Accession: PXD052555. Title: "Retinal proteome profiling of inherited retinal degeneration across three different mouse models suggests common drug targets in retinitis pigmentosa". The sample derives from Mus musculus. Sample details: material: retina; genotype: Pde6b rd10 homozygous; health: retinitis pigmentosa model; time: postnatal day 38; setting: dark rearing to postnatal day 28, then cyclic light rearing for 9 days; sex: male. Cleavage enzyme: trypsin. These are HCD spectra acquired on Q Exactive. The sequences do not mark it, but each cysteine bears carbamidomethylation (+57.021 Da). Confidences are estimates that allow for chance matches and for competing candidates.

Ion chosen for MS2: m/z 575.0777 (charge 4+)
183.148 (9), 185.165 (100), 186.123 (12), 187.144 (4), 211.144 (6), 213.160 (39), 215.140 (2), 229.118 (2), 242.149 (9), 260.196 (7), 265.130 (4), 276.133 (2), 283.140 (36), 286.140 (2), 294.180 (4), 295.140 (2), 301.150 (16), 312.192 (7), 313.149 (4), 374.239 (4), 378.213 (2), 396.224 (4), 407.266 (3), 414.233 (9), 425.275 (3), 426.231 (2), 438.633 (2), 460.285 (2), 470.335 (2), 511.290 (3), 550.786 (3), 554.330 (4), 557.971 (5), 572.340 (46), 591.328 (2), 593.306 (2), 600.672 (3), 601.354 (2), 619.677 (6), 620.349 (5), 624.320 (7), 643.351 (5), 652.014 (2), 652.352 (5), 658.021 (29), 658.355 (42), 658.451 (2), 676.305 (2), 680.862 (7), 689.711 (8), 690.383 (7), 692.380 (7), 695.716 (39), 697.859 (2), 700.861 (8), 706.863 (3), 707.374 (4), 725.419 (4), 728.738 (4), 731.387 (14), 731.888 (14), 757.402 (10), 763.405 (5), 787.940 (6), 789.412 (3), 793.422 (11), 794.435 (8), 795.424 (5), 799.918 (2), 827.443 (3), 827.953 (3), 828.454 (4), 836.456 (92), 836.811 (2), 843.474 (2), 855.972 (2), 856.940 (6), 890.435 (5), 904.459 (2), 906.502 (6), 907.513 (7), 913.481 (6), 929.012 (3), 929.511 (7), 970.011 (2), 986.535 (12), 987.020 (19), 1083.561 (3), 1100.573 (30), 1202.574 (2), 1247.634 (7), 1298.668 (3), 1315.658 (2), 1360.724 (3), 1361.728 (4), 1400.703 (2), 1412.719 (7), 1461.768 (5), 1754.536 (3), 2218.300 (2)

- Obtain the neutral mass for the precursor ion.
  Subtract 1.00728 from the m/z and multiply the result by 4: 2296.282 Da.

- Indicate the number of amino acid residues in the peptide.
  The peptide has 20 residues.

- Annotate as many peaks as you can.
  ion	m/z
y2 +IK	260.196
y3 +N	374.239
y5 +PT	572.340
y7 +RD	843.474
y9 +QE	1100.573
y9++	550.786
y10 +F	1247.634
y10++	624.320
y11 +I	1360.724
y11++	680.862
y12 +T	1461.768
y12++	731.387
y13++ +I	787.940
y14++ +P	836.456
y14+++	557.971
y15+++ +K	600.672
y16++ +G	929.012
y16+++	619.677
y17++ +N[+0.9840]	986.535
y17+++	658.021
y18+++ +I	695.716
y19+++ +V	728.738
b2 +LV	213.160
y5-H2O	554.330
y14-H2O++	827.443
y14-NH3++	827.953
b9-H2O++	460.285
a2	185.165
int(PI-CO)	183.148
int(GK)	186.123
int(IT-CO)	187.144
int(PI)	211.144
int(IT)	215.140
int(IN[+0.9840])	229.118
int(FQ)	276.133
int(IN[+0.9840]G)	286.140
int(PIT-H2O)	294.180
int(PTN-H2O)	295.140
int(N[+0.9840]GK)	301.150
int(PIT)	312.192
int(PTN)	313.149
int(IN[+0.9840]GK)	414.233
int(PITI)	425.275
int(PTNI)	426.231
y17+++ M+1	658.355
y12++ M+1	731.888
y14-NH3++ M+1	828.454
y16++ M+1	929.511
y11 M+1	1361.728

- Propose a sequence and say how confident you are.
  * LVIN[+0.9840]GKPITIFQERDPTNIK [strong, 95%]

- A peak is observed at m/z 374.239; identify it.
  That's y3 at m/z 374.239, in other words the last 3 residues (NIK), charge 1+.

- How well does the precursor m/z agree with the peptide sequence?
  Calculated m/z: 575.0770; error: +1.1 ppm.

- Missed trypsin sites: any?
  Yes, 1: after R14.

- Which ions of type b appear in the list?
  b2.